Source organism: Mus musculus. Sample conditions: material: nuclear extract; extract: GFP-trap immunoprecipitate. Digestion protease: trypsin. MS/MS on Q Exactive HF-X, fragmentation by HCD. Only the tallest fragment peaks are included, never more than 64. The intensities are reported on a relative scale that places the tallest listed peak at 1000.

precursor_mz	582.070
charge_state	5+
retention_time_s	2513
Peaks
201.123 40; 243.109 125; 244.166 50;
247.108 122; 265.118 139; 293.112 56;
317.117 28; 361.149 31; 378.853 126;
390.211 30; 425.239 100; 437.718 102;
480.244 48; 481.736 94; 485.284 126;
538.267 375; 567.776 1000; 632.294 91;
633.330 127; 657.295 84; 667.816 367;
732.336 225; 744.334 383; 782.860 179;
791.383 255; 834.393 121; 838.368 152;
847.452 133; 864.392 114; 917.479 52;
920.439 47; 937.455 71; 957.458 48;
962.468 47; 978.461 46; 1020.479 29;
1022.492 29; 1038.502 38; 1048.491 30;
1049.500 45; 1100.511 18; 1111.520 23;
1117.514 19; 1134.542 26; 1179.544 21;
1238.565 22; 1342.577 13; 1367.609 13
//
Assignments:
- 437.72: y6^2+
- 1134.54: y8
- 567.78: y8^2+
- 378.85: y8^3+
- 632.29: y9^2+
- 667.82: y10^2+
- 732.34: y11^2+
- 782.86: y12^2+
- 864.39: y13^2+
- 791.38: y18^3+
- 834.39: y19^3+
- 243.11: b3
- 1179.54: b10
- 1117.51: y8-NH3
- 247.11: YT-H2O internal
- 265.12: YT internal
- 293.11: YE internal
Proposed peptide: GGQYENFRVQYTEAEPYHNYRER (confidence 90%)
Calculated mass: 2905.3168 Da; Matched intensity: 57%; Cleavages seen: 10 of 22; Order not fixed by the main ion series: G1-Q3, N6-Q10, P16-Y17, H18-R23